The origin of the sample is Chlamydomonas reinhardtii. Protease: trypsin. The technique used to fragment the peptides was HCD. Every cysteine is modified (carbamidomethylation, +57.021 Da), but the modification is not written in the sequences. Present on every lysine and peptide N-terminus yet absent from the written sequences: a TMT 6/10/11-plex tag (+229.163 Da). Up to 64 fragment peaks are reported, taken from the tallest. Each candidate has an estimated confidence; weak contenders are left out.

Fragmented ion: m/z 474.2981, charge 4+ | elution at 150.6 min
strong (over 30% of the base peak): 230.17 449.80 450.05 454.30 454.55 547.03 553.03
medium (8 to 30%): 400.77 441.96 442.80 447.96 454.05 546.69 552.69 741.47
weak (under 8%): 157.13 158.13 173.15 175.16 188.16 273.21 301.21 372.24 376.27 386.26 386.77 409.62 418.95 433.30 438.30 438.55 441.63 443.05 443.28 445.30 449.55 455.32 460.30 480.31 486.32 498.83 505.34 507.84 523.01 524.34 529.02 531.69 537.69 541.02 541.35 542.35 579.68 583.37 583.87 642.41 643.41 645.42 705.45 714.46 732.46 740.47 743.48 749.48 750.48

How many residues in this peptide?
Residues: 9.

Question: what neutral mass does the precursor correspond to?
First m/z − 1.00728, then × 4: 1893.163 Da.

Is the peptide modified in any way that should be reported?
Yes, it is modified: phosphorylation on S7.

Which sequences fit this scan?
AAAKPKS(+79.97)PK
Reliability: high, 99%

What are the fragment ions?
376.27 = y1; 301.21 = b1; 372.24 = b2; 443.28 = b3; 400.77 = b4²⁺; 418.95 = b6³⁺; 455.32 = y2-H2O; 542.35 = y3-H3PO4; 498.83 = y5-H3PO4²⁺; 273.21 = a1; 449.80 = prec-H3PO4⁴⁺; 230.17 = cleaved tag; 450.05 = prec-H3PO4⁴⁺+i